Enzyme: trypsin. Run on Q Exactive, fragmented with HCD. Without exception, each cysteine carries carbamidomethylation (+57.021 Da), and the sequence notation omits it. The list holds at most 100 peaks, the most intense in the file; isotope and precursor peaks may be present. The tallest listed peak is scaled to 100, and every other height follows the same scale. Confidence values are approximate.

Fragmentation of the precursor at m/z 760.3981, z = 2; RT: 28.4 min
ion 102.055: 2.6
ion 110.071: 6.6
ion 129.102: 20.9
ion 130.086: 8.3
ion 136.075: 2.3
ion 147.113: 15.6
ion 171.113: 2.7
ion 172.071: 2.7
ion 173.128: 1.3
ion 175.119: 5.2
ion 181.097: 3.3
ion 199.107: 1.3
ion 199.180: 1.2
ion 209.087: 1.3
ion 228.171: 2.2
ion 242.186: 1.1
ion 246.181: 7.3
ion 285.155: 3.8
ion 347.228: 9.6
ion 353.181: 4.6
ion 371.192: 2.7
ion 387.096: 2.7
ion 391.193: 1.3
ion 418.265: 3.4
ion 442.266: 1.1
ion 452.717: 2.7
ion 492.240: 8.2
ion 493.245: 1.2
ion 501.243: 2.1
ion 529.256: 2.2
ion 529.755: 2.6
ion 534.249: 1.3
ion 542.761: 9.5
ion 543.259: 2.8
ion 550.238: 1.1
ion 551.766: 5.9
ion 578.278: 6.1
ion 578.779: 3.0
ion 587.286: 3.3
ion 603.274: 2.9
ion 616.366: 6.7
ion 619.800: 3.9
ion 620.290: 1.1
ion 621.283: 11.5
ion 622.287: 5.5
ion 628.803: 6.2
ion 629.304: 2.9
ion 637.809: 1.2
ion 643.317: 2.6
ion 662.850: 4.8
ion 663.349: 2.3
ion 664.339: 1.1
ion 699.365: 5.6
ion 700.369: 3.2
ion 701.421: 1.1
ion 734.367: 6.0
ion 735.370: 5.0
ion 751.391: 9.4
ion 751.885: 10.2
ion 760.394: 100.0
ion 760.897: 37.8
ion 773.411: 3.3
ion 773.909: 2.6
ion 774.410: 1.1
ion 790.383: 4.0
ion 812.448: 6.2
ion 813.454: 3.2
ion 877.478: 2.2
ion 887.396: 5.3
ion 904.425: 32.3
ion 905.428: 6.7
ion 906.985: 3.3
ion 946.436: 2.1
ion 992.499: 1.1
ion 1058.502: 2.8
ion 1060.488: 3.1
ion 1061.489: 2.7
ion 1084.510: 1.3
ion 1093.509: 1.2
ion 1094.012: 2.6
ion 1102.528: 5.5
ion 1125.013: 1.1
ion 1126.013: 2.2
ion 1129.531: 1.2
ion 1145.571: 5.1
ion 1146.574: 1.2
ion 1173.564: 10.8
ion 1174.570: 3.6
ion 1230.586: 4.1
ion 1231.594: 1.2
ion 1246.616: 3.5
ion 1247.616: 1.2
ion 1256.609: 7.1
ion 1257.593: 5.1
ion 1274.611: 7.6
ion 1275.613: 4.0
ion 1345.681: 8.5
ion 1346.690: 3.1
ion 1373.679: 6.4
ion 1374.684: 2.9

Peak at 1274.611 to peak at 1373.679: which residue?
The gap amounts to 99.068; the matching residue is valine (V) at residue mass 99.068.

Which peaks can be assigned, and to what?
147.113 = y1+ +K; 246.181 = y2+ +V; 347.228 = y3+ +T; 418.265 = y4+ +A; 616.366 = y6+ +PT; 877.478 = y8+ +FN; 992.499 = y9+ +D; 172.071 = b2+ +NG; 285.155 = b3+ +L; 643.317 = b6+ +SRD; 790.383 = b7+ +F; 904.425 = b8+ +N; 452.717 = b8++; 501.243 = b9++ +P; 1102.528 = b10+ +T; 551.766 = b10++; 1173.564 = b11+ +A; 587.286 = b11++; 1274.611 = b12+ +T; 637.809 = b12++; 1373.679 = b13+ +V; 129.102 = y1-H2O+; 130.086 = y1-NH3+; 228.171 = y2-H2O+; 887.396 = b8-NH3+; 492.240 = b9-H2O++; 1084.510 = b10-H2O+; 542.761 = b10-H2O++; 578.278 = b11-H2O++; 1256.609 = b12-H2O+; 1257.593 = b12-NH3+; 628.803 = b12-H2O++; 1145.571 = a11+; 1246.616 = a12+; 1345.681 = a13+; 751.391 = prec-H2O++; 751.885 = prec-NH3++; 760.394 = prec++; 171.113 = int. GL; 181.097 = int. PT-H2O; 199.107 = int. PT; 371.192 = int. PTAT; 543.259 = b10-H2O++ isotope; 578.779 = b11-H2O++ isotope; 629.304 = b12-H2O++ isotope; 760.897 = prec++ isotope; 905.428 = b8+ isotope; 1146.574 = a11+ isotope; 1174.570 = b11+ isotope; 1247.616 = a12+ isotope; 1275.613 = b12+ isotope; 1346.690 = a13+ isotope; 1374.684 = b13+ isotope

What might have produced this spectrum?
NGLSRDFNPTATVK (secure)

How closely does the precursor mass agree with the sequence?
Compared with the calculated m/z (760.3968), the error amounts to +1.7 ppm.

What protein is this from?
Hexokinase-1 (HK1, P19367), residues 49 to 62.

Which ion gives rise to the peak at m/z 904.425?
You are looking at b8+ at m/z 904.425, which corresponds to the first 8 residues (NGLSRDFN), charge 1+.